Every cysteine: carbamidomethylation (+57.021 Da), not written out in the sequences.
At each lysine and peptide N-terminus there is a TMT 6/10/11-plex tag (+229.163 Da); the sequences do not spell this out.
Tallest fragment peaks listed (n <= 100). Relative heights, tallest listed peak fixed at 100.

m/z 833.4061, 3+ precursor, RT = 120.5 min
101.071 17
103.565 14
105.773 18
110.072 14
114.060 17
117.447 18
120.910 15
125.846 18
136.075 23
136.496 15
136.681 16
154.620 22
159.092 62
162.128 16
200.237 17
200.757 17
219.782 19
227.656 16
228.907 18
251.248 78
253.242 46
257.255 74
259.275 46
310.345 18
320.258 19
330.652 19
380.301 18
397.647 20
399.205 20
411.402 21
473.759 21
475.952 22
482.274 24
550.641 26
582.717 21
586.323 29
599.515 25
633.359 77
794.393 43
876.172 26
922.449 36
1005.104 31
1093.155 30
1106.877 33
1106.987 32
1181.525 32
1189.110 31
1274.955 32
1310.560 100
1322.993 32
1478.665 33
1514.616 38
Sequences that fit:
* DGQTYQSGDEWIQQPCK, probability 90%
Molecular formula: C102[13C]8H166N26[15N]2O36S | Share of listed intensity explained: 26% | Bonds covered: 5 of 16 | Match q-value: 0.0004 | Source protein: Collagen, type II, alpha (MGAL_10B034337, A0A8B6FD83) | Position in protein: 34-50 | Measured neutral mass: 2497.196 Da | Stretches of unproven order: D1-Y5, S7-D9, W11-Q14, P15-K17
Fragment assignments:
101.071,imm(Q)
136.075,imm(Y)
159.092,imm(W)
633.359,y3
794.393,b5
922.449,b6
1181.525,b9
1310.560,b10

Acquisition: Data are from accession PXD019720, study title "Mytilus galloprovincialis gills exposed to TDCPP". Organism of origin: Mytilus galloprovincialis. Experimental condition: run type: fraction series; material: gills; mixed conditions: control, solvent control (acetone) and TDCPP 10 µg/L at 7 and 28 days; extract: high pH reversed-phase peptide fraction; fraction: fraction 3. Proteolysis was carried out with trypsin. Mass spectrometer used: LTQ Orbitrap Elite.